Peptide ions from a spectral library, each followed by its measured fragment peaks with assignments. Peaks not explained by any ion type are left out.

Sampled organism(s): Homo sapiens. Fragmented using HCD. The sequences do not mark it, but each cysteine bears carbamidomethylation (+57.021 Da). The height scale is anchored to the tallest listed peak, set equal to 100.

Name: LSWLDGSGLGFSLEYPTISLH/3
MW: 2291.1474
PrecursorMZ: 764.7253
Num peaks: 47
110.072 8 Imm-H
120.081 27 Imm-F
136.076 31 Imm-Y
156.077 26 y1
159.092 20 Imm-W
171.114 5 GL internal
173.129 16 a2
181.098 6 PT-H2O internal
199.108 5 PT internal
201.124 32 b2
215.140 5 TI internal
229.119 12 LD internal
243.135 10 LE internal
269.162 8 y2
274.120 12 SW internal
330.166 7 SLE internal
334.194 16 y6++
356.194 24 y3
369.193 23 b3-H2O
387.204 15 b3
399.225 5 PTIS internal
415.199 4 WLD internal
415.726 7 y7++
469.279 10 y4
472.294 7 a4
500.290 8 b4
512.311 8 PTISL internal
570.329 14 y5
615.319 7 b5
649.370 12 y6-H2O
667.380 100 y6
798.376 7 b8-H2O
812.432 5 y7-H2O
816.393 6 b8
830.443 56 y7
911.465 6 b9-H2O
929.477 6 b9
941.475 11 y8-H2O
959.486 24 y8
968.490 6 b10-H2O
986.499 7 b10
1072.570 7 y9
1115.552 4 b11-H2O
1133.574 4 b11
1159.604 7 y10
1202.589 10 b12-H2O
1220.604 4 b12
Estimated confidence: confident

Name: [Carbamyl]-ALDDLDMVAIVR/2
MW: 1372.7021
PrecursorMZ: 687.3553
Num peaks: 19
185.128 12 AI internal
200.139 6 a2
201.123 8 LD-CO internal
228.134 30 b2
229.117 11 LD internal
274.186 25 y2
343.162 8 b3
344.145 46 LDD internal
387.270 19 y3
458.187 23 b4
458.307 52 y4
459.172 11 DDLD internal
557.376 31 y5
571.272 10 b5
803.441 100 y7
916.531 32 y8
1031.553 47 y9
1146.579 67 y10
1259.665 9 y11
Estimated confidence: confident

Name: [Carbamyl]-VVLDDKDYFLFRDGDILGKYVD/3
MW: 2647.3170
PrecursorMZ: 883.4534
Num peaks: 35
115.087 49 a1
120.081 10 Imm-F
136.076 52 Imm-Y
143.081 71 b1
186.124 69 GK internal
214.155 7 a2
233.113 18 y2
235.144 41 YV-CO internal
242.150 100 b2
263.139 37 YV internal
299.208 8 LGK internal
328.187 10 VLD internal
355.234 13 b3
396.177 11 y3
443.213 8 VLDD internal
448.255 10 GKYV internal
524.272 10 y4
581.293 17 y5
803.066 14 y20+++
828.410 10 b7
836.090 16 y21+++
877.774 16 precursor-NH3+++
912.928 7 b15-NH3++
921.441 34 b15++
968.478 9 y16++
977.983 16 b16++
1032.518 10 y17++
1034.524 16 b17++
1063.034 16 b18++
1081.036 7 y18-H2O++
1081.534 11 y18-NH3++
1090.042 9 y18++
1127.082 21 b19++
1147.553 18 y19++
1204.095 16 y20++
Estimated confidence: confident

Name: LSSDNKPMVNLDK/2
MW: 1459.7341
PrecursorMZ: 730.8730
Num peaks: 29
129.102 30 y1-H2O
130.085 8 y1-NH3
147.112 23 y1
173.127 12 a2
183.112 4 b2-H2O
200.139 3 NL-CO internal
201.123 12 b2
214.118 3 VN internal
228.133 4 NL internal
243.145 5 NK internal
262.138 34 y2
270.144 4 b3-H2O
328.167 3 PMV internal
375.222 16 y3
489.265 21 y4
517.227 4 b5
529.785 4 y9++
588.328 4 y5
630.812 19 y11++
645.320 5 b6
674.331 29 y12++
721.863 6 precursor-H2O++
722.361 13 precursor-NH3++
799.408 6 y7-NH3
816.425 100 y7
873.413 4 b8
944.521 13 y8
1058.556 6 y9
1199.606 7 b11
Estimated confidence: confident